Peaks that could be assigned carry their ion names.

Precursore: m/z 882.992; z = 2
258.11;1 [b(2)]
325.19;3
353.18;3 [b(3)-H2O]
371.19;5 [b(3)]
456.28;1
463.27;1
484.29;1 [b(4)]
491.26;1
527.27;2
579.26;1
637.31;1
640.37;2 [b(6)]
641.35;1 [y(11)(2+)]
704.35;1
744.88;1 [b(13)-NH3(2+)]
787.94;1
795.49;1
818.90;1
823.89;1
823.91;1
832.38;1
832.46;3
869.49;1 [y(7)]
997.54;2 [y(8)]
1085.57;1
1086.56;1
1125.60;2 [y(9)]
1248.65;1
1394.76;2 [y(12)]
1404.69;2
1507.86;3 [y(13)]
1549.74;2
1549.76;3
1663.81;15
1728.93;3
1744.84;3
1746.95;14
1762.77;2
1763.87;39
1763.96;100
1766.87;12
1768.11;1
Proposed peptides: {"EQLLGVQQH[+57.0215]LSNTLK": "35%", "none of these": "65%"}
Measured neutral mass: 1763.969 Da

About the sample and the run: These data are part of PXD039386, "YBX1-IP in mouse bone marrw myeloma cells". The analysed material came from Mus musculus. Experimental condition: material: bone marrow myeloma cells; treatment: immunoprecipitation with anti-YBX1 antibody; extract: YBX1 immunoprecipitate, in-gel trypsin digest. Enzyme used for proteolysis: trypsin. Spectra were recorded on Q Exactive HF using CID fragmentation.